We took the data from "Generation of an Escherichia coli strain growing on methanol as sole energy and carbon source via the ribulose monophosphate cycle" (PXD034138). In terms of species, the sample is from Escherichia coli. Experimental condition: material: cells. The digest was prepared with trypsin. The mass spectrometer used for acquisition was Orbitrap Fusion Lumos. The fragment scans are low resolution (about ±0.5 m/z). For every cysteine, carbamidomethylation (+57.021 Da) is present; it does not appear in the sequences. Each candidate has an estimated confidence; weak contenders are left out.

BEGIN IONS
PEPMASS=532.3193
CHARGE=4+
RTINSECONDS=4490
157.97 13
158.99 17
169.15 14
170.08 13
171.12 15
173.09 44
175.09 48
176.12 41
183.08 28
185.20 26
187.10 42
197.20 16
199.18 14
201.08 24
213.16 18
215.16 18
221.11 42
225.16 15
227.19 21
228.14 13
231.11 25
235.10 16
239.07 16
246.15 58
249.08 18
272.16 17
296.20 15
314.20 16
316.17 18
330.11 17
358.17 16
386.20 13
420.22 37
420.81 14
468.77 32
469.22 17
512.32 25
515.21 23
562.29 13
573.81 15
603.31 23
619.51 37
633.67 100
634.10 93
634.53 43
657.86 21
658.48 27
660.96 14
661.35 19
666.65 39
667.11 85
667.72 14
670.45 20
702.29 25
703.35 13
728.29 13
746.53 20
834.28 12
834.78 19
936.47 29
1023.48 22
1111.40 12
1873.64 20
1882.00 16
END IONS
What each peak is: 633.67 = y17(3+), 667.11 = y18(3+), 175.09 = y1, 657.86 = y12(2+), 746.53 = y6-NH3, 272.16 = b5(2+), 314.20 = y2-NH3, 573.81 = y10(2+)
Peptide call: KVTLTLRPAPANTGVIYRR - 90%
Modified residues: none | Molecular formula: C95H164N30O25 | Monoisotopic mass: 2125.2484 Da | Precursor error: -0.1 ppm | Matched intensity: 20% | Cleavages seen: 6 of 18 | From protein: UDP-3-O-acyl-N-acetylglucosamine deacetylase (lpxC, P0A727) | Taxon: Escherichia coli | Order not shown by the fragments: T3-T5, L6-R7, P8-A9, P10-R18